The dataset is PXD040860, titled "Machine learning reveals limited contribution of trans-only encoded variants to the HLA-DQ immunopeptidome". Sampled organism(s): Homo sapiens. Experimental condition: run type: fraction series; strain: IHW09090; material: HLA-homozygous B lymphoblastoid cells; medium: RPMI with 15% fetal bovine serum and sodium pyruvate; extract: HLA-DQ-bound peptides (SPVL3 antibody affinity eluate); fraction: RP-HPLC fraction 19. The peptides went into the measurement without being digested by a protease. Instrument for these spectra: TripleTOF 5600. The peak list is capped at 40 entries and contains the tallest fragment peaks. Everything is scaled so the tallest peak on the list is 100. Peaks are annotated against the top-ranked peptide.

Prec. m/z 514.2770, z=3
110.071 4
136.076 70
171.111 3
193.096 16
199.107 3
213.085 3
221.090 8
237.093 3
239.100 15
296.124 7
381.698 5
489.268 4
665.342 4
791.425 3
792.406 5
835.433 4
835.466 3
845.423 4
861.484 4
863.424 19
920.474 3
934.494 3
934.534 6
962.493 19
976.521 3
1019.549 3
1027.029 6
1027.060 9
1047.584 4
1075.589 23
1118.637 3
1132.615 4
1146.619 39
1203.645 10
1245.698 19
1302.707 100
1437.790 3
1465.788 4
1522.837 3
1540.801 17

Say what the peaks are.
y(2) (239.100) | y(3) (296.124) | b(2) (199.107) | b(7) (792.406) | b(8) (863.424) | b(9) (962.493) | b(10) (1075.589) | b(11) (1146.619) | b(12) (1245.698) | b(13) (1302.707) | b(14) (1465.788) | y(2)-H2O (221.090) | b(8)-H2O (845.423) | a(2) (171.111) | a(10) (1047.584) | precursor (1540.801) | int(PD) (213.085) | immonium H (110.071) | immonium Y (136.076)

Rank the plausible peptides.
TPDKVNHAVLAVGYG (0.99)

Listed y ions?
y2 and y3.

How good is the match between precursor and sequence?
Referenced to the computed m/z of 514.2755, the error is +3.0 ppm.

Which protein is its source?
Pro-cathepsin H (CTSH, P09668), residues 275 to 289.